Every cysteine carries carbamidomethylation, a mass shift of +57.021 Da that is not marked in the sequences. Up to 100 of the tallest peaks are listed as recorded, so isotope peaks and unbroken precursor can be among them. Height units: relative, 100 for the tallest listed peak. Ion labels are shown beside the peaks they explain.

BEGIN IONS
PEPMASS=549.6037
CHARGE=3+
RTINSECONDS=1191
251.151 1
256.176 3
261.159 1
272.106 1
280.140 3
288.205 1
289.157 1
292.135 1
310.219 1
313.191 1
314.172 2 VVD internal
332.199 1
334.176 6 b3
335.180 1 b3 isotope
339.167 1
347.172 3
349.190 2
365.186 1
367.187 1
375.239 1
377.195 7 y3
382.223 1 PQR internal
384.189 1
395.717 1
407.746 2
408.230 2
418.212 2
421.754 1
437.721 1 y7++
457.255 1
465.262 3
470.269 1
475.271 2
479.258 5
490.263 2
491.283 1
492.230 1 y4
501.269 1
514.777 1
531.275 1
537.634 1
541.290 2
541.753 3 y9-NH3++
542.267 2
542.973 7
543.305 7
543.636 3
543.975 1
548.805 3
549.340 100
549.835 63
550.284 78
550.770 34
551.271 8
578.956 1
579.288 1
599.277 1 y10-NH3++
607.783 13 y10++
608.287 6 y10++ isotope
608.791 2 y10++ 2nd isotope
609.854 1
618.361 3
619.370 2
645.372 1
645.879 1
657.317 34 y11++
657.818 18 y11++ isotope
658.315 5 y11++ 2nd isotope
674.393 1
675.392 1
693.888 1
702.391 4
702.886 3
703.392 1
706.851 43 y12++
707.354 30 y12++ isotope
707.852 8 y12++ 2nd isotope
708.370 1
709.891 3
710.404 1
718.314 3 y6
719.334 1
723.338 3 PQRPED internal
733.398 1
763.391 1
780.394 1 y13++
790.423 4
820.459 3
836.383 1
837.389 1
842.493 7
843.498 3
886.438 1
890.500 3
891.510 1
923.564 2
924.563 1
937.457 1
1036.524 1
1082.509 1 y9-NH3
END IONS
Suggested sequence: SFVVDPQRPEDMAR
Est. probability: 99%
PTMs: none | Intensity explained: 31% | Cleavages seen: 8 of 13 | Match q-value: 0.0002 | Organism: Myxococcus xanthus | Precursor neutral mass: 1645.789 Da | Residues whose order the peaks leave open: D5-Q7, P9-E10, M12-R14

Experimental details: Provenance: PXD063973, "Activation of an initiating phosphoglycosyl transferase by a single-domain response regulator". The sample is from Myxococcus xanthus DK 1622. Sample details: strain: DK1622 background; material: cells. The proteins were cleaved with trypsin. Run on Orbitrap Exploris 480, fragmented with HCD.